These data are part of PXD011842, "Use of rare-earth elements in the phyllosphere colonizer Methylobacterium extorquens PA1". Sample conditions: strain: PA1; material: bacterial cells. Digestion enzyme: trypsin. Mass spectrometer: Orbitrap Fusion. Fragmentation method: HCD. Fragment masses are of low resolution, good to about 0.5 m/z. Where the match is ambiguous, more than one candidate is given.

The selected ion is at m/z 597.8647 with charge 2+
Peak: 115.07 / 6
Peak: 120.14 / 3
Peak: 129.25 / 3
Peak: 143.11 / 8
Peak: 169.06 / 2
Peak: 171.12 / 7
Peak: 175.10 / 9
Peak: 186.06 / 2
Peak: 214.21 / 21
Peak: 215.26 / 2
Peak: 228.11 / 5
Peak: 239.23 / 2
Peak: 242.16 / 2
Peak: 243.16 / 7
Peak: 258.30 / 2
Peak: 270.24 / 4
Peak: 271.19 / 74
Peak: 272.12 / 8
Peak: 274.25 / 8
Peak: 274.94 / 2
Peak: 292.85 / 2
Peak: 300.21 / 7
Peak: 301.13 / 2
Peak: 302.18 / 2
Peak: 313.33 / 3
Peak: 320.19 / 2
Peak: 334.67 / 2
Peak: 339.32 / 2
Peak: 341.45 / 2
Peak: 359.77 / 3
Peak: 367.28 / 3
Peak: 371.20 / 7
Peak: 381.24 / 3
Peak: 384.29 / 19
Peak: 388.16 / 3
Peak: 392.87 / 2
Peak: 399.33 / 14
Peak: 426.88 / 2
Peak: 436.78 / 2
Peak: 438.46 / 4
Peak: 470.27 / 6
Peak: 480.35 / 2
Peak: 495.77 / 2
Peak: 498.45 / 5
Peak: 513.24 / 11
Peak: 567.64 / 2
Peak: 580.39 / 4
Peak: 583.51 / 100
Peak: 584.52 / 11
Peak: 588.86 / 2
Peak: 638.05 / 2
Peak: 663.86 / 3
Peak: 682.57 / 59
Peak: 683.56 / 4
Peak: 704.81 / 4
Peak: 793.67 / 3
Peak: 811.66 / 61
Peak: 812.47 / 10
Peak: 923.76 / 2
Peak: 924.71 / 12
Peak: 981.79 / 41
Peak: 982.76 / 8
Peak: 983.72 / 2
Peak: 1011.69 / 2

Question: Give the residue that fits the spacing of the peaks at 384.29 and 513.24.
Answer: Peak-to-peak difference 128.95; matches glutamate (E), residue mass 129.04.

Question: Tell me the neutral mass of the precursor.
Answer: Mass (neutral) 1193.715 Da, computed as (m/z − 1.00728) × 2.

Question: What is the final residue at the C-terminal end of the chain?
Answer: Arginine, i.e. R.

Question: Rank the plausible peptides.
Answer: (carb)-AVGLEVPLVVR - very likely, 85%; or other - long shot, 15%

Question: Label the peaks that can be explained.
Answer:
b_1	115.07
y_1	175.10
b_2	214.21
a_3	243.16
b_3	271.19
y_2	274.25
b_4	384.29
b_5	513.24
y_5	583.51
y_5 isotope	584.52
y_6	682.57
y_6 isotope	683.56
y_7	811.66
y_7 isotope	812.47
y_8	924.71
y_9	981.79
y_9 isotope	982.76

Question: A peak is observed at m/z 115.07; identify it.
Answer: Peak m/z 115.07 -> b_1: the first residue (A), charge 1+.

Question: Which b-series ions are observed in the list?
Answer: b1, b2, b3, b4 and b5.

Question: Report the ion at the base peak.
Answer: Peak at m/z 583.51, assigned y_5: the last 5 residues (PLVVR), charge 1+.